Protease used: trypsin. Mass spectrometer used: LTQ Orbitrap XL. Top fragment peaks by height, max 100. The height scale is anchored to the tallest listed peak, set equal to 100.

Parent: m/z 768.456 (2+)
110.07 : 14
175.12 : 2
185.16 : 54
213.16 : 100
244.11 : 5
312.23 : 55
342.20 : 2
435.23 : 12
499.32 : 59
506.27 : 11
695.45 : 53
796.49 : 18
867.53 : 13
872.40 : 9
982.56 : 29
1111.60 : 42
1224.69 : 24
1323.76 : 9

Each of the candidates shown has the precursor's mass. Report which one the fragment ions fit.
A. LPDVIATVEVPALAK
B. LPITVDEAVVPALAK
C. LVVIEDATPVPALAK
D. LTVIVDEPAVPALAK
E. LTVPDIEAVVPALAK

Candidate C. How many b and y ions match? 1 for A, 1 for B, 10 for C, 1 for D and 1 for E.

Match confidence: near certain
Peak labels:
185.16: a2
213.16: b2
312.23: b3
342.20: int. VIE
499.32: y5
695.45: y7
796.49: y8
867.53: y9
982.56: y10
1111.60: y11
1224.69: y12
1323.76: y13